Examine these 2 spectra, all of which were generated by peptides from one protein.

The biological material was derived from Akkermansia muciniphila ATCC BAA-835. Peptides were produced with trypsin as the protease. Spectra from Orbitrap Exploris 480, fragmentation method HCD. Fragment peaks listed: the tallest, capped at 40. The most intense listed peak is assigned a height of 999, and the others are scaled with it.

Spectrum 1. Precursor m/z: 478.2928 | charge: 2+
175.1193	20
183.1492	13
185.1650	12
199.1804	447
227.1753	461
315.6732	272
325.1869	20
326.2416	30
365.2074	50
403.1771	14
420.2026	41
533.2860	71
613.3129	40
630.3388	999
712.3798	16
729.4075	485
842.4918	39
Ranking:
1. LIVPLNMR (99%)
Fragment assignments:
m/z 175.1193: y1 +R
m/z 420.2026: y3 +NM
m/z 533.2860: y4 +L
m/z 630.3388: y5 +P
m/z 315.6732: y5^2+
m/z 729.4075: y6 +V
m/z 365.2074: y6^2+
m/z 842.4918: y7 +I
m/z 227.1753: b2 +LI
m/z 326.2416: b3 +V
m/z 403.1771: y3-17
m/z 613.3129: y5-17
m/z 712.3798: y6-17
m/z 199.1804: a2
m/z 325.1869: int PLN

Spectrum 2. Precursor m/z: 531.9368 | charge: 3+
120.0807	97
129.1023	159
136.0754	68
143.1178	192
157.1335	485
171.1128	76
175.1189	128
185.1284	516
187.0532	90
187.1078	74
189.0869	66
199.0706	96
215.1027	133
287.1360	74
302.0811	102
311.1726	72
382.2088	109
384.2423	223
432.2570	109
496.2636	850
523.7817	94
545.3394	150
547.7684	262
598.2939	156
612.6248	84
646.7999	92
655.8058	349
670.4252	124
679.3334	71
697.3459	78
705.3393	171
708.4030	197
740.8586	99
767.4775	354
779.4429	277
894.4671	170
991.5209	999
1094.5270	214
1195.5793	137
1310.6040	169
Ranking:
1. IAVDTCPDAYLKER (99%)
Fragment assignments:
m/z 175.1189: y1 +R
m/z 432.2570: y3 +KE
m/z 545.3394: y4 +L
m/z 708.4030: y5 +Y
m/z 779.4429: y6 +A
m/z 894.4671: y7 +D
m/z 991.5209: y8 +P
m/z 496.2636: y8^2+
m/z 1094.5270: y9 +C
m/z 547.7684: y9^2+
m/z 1195.5793: y10 +T
m/z 598.2939: y10^2+
m/z 1310.6040: y11 +D
m/z 655.8058: y11^2+
m/z 705.3393: y12^2+ +V
m/z 740.8586: y13^2+ +A
m/z 185.1284: b2 +IA
m/z 287.1360: y2-17
m/z 646.7999: y11-18^2+
m/z 157.1335: a2
m/z 143.1178: int AV-28
m/z 171.1128: int AV
m/z 187.1078: int VD-28
m/z 215.1027: int VD
m/z 136.0754: Y immonium

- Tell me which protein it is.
  3'-phosphate/5'-hydroxy nucleic acid ligase (Amuc_0909, B2UQK6).

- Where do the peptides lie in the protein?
  IAVDTCPDAYLKER (184-197), LIVPLNMR (270-277).

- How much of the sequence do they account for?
  Sequence coverage: 22/371 residues, 6%.